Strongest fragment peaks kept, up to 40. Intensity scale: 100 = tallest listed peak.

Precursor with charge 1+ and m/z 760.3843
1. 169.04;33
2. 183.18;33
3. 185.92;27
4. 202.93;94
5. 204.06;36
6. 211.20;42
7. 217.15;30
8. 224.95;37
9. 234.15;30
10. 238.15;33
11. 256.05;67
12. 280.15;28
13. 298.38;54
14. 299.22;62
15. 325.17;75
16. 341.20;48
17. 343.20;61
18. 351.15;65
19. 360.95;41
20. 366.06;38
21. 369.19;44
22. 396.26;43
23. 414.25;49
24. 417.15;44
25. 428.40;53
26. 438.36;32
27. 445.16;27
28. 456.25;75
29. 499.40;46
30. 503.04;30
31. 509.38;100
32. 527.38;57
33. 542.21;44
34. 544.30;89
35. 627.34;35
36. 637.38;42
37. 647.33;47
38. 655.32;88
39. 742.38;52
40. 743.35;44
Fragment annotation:
y2 +QS 234.15
y7 647.33
b2 +LP 211.20
b4 +SA 369.19
b5 +S 456.25
b6 +A 527.38
b7 +Q 655.32
y2-NH3 217.15
y5-H2O 445.16
b3-H2O 280.15
b4-H2O 351.15
b5-H2O 438.36
b6-H2O 509.38
b7-H2O 637.38
a4 341.20
a6 499.40
a7 627.34
parent-H2O 742.38
Peptide: LPSASAQS (firm, 99%)
Chemical formula: C31H53N9O13
Monoisotopic mass: 759.3763 Da
Backbone bonds with an ion: 6 of 7
Protein: Large ribosomal subunit protein uL2m (MRPL2, Q5T653)
Residues: 298-305
Species: Homo sapiens
Measured neutral mass: 759.377 Da
Order not shown by the fragments: S3-A4

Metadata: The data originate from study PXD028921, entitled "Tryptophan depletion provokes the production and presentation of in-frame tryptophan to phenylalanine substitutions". The sample analysed here came from Homo sapiens. Peptides were generated by digestion with trypsin. These are HCD spectra. Fragment m/z values are accurate only to about 0.5.